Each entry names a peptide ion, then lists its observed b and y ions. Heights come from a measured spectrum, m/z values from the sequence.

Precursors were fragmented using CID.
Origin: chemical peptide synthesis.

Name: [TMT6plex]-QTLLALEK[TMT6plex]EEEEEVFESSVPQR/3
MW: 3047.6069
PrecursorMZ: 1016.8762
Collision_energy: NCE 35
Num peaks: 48
358.229 19 b1
400.230 51 y3
459.276 19 b2
475.241 1 y8^2+
499.299 9 y4
524.775 1 y9^2+
572.361 34 b3
586.331 12 y5
589.296 1 y10^2+
653.817 1 y11^2+
673.363 60 y6
678.437 23 b8^2+
685.445 40 b4
718.339 2 y12^2+
742.958 48 b9^2+
756.482 35 b5
802.405 23 y7
807.479 75 b10^2+
847.381 2 y14^2+
869.566 28 b6
872.001 70 b11^2+
936.522 70 b12^2+
949.474 54 y8
998.608 45 b7
1001.043 47 b13^2+
1026.010 34 y15^2+
1048.542 28 y9
1050.578 100 b14^2+
1090.531 8 y16^2+
1124.112 38 b15^2+
1147.073 25 y17^2+
1177.585 28 y10
1182.592 30 y18^2+
1188.633 88 b16^2+
1232.149 25 b17^2+
1239.134 59 y19^2+
1275.665 12 b18^2+
1295.676 27 y20^2+
1306.627 55 y11
1325.199 19 b19^2+
1346.200 78 y21^2+
1435.670 29 y12
1437.755 39 b21^2+
1484.909 2 b9
1564.713 23 y13
1613.951 2 b10
1693.755 10 y14
1742.994 4 b11

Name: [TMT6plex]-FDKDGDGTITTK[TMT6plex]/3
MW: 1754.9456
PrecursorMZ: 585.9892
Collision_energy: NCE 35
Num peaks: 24
346.231 2 y4^2+
368.197 1 b4^2+
376.276 34 y1
377.239 7 b1
396.755 2 y5^2+
454.222 9 b6^2+
477.323 50 y2
482.732 2 b7^2+
492.266 4 b2
511.290 6 y8^2+
533.256 36 b8^2+
568.803 14 y9^2+
578.371 100 y3
589.798 2 b9^2+
620.361 8 b3
640.322 19 b10^2+
690.846 6 b11^2+
691.455 43 y4
735.387 17 b4
792.503 5 y5
849.524 6 y6
907.436 9 b6
964.457 2 b7
1065.505 5 b8

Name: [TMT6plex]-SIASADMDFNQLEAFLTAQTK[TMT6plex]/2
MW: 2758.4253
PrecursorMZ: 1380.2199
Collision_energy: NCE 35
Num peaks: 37
430.286 5 b2
477.323 11 y2
501.323 19 b3
588.355 13 b4
605.382 12 y3
659.393 9 b5
675.895 5 y10^2+
676.419 24 y4
774.419 68 b6
777.467 37 y5
796.946 1 y12^2+
890.551 30 y6
905.460 13 b7
927.994 1 y14^2+
1020.487 100 b8
1037.619 43 y7
1051.027 2 y16^2+
1086.546 1 y17^2+
1108.656 42 y8
1130.062 3 y18^2+
1165.580 2 y19^2+
1167.555 18 b9
1222.122 2 y20^2+
1237.699 37 y9
1281.598 15 b10
1350.783 29 y10
1409.657 26 b11
1478.842 7 y11
1522.741 28 b12
1592.885 15 y12
1651.783 33 b13
1722.821 26 b14
1739.953 42 y13
1854.980 8 y14
1869.889 17 b15
1982.973 20 b16
1986.020 32 y15

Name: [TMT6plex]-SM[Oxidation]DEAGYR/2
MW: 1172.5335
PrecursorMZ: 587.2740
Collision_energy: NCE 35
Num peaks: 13
175.119 5 y1
317.202 4 b1
338.182 2 y2
395.204 2 y3
464.238 2 b2
466.241 72 y4
595.283 100 y5
708.307 35 b4
710.310 5 y6
779.344 7 b5
836.366 12 b6
857.346 2 y7
999.429 11 b7

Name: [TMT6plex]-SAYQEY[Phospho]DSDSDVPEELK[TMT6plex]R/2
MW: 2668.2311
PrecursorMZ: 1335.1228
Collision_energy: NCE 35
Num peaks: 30
388.239 2 b2
532.377 2 y2
551.303 7 b3
645.461 9 y3
651.367 1 y9^2+
679.361 7 b4
774.503 12 y4
808.404 10 b5
903.546 2 y5
931.425 1 y13^2+
1000.599 62 y6
1051.433 3 b6
1059.975 1 y15^2+
1099.667 100 y7
1141.507 2 y16^2+
1166.460 49 b7
1177.025 4 y17^2+
1214.694 5 y8
1248.067 5 b17^2+
1253.492 5 b8
1301.726 61 y9
1368.519 44 b9
1416.753 3 y10
1455.551 3 b10
1503.785 42 y11
1570.578 56 b11
1618.812 3 y12
1669.647 26 b12
1861.842 3 y13
1895.742 4 b14

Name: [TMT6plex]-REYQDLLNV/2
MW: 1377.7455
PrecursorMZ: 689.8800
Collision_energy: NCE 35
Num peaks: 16
232.129 3 y2
345.213 1 y3
386.271 3 b1
403.722 5 b4^2+
458.297 1 y4
461.235 100 b5^2+
515.314 4 b2
517.777 20 b6^2+
573.324 2 y5
574.319 31 b7^2+
631.341 47 b8^2+
678.377 2 b3
806.436 3 b4
921.463 14 b5
1034.547 9 b6
1147.631 15 b7

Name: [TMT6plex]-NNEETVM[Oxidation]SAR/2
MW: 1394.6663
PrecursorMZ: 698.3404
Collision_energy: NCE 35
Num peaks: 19
246.156 4 y2
333.188 9 y3
344.213 20 b1
458.256 20 b2
469.716 3 y8^2+
480.223 4 y4
526.737 1 y9^2+
579.292 6 y5
587.299 50 b3
680.340 100 y6
716.341 47 b4
809.382 26 y7
817.389 23 b5
916.457 43 b6
938.425 7 y8
1052.468 13 y9
1063.493 19 b7
1150.525 7 b8
1221.562 11 b9

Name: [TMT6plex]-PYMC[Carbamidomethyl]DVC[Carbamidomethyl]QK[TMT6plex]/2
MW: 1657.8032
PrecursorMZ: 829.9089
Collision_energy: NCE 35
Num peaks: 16
376.276 16 y1
490.286 22 b2
504.334 10 y2
621.327 19 b3
664.365 29 y3
666.801 2 y8^2+
763.433 91 y4
781.357 11 b4
878.460 16 y5
896.384 100 b5
995.453 19 b6
1038.491 33 y6
1155.483 9 b7
1169.531 21 y7
1283.542 12 b8
1332.595 8 y8

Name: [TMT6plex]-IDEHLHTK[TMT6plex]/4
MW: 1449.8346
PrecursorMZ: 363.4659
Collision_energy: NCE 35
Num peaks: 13
239.165 9 y2^2+
288.847 5 y5^3+
307.695 2 y3^2+
325.513 3 b6^3+
331.861 69 y6^3+
343.254 7 b1
376.276 10 y1
432.766 5 y5^2+
458.281 100 b2
477.323 5 y2
487.766 7 b6^2+
497.288 2 y6^2+
587.324 5 b3